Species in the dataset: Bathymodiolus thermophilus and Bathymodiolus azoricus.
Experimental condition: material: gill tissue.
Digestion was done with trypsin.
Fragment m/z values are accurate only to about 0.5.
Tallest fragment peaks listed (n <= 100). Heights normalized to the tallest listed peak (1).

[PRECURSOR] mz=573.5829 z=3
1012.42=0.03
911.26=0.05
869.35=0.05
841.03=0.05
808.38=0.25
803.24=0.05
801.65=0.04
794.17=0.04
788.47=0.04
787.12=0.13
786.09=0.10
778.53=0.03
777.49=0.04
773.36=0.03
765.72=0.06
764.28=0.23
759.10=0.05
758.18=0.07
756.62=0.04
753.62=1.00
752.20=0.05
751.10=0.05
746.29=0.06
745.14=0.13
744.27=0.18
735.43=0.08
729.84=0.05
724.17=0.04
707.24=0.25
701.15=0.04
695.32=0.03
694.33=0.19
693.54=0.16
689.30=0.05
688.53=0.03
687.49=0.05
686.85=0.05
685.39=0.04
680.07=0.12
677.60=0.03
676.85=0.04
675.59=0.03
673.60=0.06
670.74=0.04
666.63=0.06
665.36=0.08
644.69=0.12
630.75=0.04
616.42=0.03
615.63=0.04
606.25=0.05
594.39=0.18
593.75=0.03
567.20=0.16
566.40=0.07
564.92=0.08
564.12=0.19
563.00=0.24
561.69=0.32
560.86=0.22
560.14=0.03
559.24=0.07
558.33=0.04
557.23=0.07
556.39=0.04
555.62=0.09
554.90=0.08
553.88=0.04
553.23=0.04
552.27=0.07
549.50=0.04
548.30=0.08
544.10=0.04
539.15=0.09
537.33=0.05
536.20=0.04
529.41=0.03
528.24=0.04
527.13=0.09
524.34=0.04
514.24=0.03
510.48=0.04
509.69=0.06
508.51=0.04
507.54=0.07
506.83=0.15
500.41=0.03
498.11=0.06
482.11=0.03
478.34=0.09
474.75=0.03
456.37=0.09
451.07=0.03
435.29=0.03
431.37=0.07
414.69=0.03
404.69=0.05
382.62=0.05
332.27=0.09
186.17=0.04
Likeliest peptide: AMM[Oxidation]DEIGFDDFVNAK
Posterior probability: 0.80
Next best: AM[Oxidation]MDEIGFDDFVNAK (0.20)
Precursor neutral mass: 1717.727 Da
Peak annotations, taking the likeliest candidate: y3 = 332.27 | y4 = 431.37 | y6 = 693.54 | y7 = 808.38 | y8(2+) = 478.34 | y9 = 1012.42 | y9(2+) = 506.83 | b5 = 594.39 | b6 = 707.24 | b7 = 764.28 | b8(2+) = 456.37 | b11(2+) = 644.69 | b12(2+) = 694.33 | b14(2+) = 787.12